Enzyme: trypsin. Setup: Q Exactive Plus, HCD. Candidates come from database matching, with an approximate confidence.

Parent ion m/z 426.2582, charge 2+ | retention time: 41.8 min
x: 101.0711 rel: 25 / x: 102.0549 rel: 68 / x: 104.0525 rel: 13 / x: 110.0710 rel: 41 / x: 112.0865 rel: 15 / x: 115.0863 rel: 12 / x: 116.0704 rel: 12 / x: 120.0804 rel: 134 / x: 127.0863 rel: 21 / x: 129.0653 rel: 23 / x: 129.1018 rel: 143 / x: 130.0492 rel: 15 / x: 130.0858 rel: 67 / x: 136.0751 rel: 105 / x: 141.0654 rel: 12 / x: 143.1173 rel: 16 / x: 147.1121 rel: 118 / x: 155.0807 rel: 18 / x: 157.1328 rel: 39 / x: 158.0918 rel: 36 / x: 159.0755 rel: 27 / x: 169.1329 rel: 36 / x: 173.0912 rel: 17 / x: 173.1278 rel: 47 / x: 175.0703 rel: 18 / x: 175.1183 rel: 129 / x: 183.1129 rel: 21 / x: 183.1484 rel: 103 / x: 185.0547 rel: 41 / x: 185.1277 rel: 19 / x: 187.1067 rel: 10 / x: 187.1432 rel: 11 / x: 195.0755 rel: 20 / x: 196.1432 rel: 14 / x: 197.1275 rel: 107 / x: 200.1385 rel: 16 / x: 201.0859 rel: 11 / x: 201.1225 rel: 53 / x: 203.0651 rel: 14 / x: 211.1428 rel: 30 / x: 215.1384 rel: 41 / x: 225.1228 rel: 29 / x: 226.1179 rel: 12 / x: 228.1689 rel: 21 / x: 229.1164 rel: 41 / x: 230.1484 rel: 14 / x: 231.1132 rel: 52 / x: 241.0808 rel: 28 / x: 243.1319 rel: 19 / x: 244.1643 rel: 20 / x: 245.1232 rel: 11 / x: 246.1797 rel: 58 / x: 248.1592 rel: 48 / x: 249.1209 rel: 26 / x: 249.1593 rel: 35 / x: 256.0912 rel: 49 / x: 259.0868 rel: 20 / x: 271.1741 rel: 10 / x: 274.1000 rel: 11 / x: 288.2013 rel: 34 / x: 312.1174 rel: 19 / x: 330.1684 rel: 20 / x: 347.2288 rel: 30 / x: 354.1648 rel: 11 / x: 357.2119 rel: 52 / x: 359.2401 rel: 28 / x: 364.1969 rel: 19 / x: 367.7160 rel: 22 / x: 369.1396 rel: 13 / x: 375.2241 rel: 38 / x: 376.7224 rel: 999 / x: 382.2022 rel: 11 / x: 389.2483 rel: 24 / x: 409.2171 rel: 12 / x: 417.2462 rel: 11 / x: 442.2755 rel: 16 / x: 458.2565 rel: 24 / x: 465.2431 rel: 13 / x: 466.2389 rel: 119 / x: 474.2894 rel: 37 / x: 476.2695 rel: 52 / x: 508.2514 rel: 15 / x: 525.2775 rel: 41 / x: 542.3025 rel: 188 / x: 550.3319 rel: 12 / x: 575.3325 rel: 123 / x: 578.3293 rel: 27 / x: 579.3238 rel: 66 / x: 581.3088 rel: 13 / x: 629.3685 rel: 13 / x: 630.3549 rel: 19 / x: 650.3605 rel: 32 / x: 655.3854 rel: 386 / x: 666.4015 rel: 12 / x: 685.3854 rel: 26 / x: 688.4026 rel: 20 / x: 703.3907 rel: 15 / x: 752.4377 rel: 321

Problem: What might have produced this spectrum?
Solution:
- VPLH(+15.99)TLR, 0.90

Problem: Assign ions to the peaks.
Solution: 110.0710 (immonium H) | 112.0865 (immonium R-NH3) | 158.0918 (y1-NH3) | 169.1329 (a2) | 175.1183 (y1) | 183.1484 (internal-PL-CO) | 187.1432 (internal-TL-CO) | 197.1275 (b2) | 211.1428 (internal-PL) | 215.1384 (internal-TL) | 271.1741 (y2-NH3) | 288.2013 (y2) | 364.1969 (internal-PLH(+15.99)) | 367.7160 (y6-H2O^2+) | 376.7224 (y6^2+) | 389.2483 (y3) | 465.2431 (internal-PLH(+15.99)T) | 525.2775 (y4-NH3) | 542.3025 (y4) | 578.3293 (internal-PLH(+15.99)TL) | 655.3854 (y5) | 752.4377 (y6)

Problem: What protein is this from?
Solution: Small ribosomal subunit protein uS3 (rpsC, Q9KNZ0), residues 173 to 179.

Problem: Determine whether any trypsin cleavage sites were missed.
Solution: Missed cleavages: none.